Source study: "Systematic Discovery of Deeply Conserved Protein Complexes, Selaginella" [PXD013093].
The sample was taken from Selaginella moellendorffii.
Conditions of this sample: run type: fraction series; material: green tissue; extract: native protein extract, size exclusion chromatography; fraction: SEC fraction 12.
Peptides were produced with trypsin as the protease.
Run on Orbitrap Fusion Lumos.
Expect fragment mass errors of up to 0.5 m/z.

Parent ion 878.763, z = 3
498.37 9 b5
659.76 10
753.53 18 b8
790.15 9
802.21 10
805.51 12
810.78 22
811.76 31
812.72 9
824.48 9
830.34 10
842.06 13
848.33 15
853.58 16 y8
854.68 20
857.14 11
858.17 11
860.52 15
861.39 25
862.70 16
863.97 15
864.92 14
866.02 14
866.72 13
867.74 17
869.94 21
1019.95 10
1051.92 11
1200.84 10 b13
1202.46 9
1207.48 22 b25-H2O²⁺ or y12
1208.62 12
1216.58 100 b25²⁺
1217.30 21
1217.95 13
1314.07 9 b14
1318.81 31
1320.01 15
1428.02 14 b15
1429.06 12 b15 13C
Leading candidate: SLEPAPSAGPPPVINPGEASTSM(ox)QVQG (confidence 0.90)
Formula: C112H180N30O41S; Monoisotopic mass: 2633.2643 Da; Share of listed intensity explained: 31%; Bonds covered: 7 of 26; Protein match: Proteasome subunit beta (SELMODRAFT_165201, D8QT24); Location: 194-220; Protein's organism: Selaginella moellendorffii; Measured neutral mass: 2633.267 Da; Residues whose order the peaks leave open: S1-A5, P6-A8, G9-V13, P16-A19, S20-V25, Q26-G27